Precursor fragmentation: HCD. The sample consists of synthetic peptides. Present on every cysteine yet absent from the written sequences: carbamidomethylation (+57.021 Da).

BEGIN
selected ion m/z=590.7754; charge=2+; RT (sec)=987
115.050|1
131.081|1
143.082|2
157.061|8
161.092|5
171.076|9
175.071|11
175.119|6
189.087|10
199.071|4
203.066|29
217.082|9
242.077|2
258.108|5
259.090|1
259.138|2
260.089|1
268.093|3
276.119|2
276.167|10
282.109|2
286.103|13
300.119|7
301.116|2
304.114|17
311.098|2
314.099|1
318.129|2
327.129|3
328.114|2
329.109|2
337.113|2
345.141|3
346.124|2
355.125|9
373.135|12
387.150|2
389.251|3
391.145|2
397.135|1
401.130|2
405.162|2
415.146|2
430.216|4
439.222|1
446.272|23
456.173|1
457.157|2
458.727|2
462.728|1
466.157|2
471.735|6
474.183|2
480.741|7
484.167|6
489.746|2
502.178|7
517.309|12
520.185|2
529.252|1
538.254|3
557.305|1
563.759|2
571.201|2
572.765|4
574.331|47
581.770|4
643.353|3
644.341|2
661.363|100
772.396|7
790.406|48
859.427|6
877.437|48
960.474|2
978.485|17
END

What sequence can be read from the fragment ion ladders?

The precursor has m/z 590.7754 and charge 2+, which gives a neutral mass of 1179.536 Da.

y-ion ladder, read starting at the C-terminus, from H2O plus a proton (19.018):
y1 175.119: +156.101 = R
y2 276.167: +101.048 = T
y3 389.251: +113.084 = L/I
y4 446.272: +57.021 = G
y5 517.309: +71.037 = A
y6 574.331: +57.022 = G
y7 661.363: +87.032 = S
y8 790.406: +129.043 = E
y9 877.437: +87.031 = S
y10 978.485: +101.048 = T
Step from the final y ion to the whole peptide (MH+): 202.06 = tentatively A + M, or D + S, order unknown

The b ladder begins at 1.007 (a proton) and is read from the N-terminus:
b2 203.066: +202.059 = tentatively A + M, or D + S, order unknown
b3 304.114: +101.048 = T
b4 391.145: +87.031 = S
b5 520.185: +129.040 = E

Sequence with mass gaps: (202.059 Da)TSESGAGLTR. Leu and Ile weigh the same, so both are written L.

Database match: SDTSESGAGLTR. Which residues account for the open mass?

The gap of 202.059 is SD, calculated 202.059.
Whole peptide: calculated 1179.537 Da, measured 1179.536.

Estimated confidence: near certain
Identified fragments:
m/z 175.119: y1
m/z 276.167: y2
m/z 389.251: y3
m/z 446.272: y4
m/z 517.309: y5
m/z 574.331: y6
m/z 661.363: y7
m/z 790.406: y8
m/z 877.437: y9
m/z 439.222: y9++
m/z 978.485: y10
m/z 489.746: y10++
m/z 203.066: b2
m/z 304.114: b3
m/z 391.145: b4
m/z 520.185: b5
m/z 259.138: y2-NH3
m/z 557.305: y6-NH3
m/z 643.353: y7-H2O
m/z 644.341: y7-NH3
m/z 772.396: y8-H2O
m/z 859.427: y9-H2O
m/z 430.216: y9-H2O++
m/z 960.474: y10-H2O
m/z 480.741: y10-H2O++
m/z 538.254: y11-H2O++
m/z 286.103: b3-H2O
m/z 373.135: b4-H2O
m/z 502.178: b5-H2O
m/z 175.071: a2
m/z 276.119: a3
m/z 581.770: parent-H2O++
m/z 161.092: internal-TS-CO
m/z 171.076: internal-TS-H2O
m/z 189.087: internal-TS
m/z 199.071: internal-DT-H2O
m/z 217.082: internal-DT
m/z 300.119: internal-TSE-H2O
m/z 318.129: internal-TSE
m/z 345.141: internal-ESGA
m/z 405.162: internal-TSES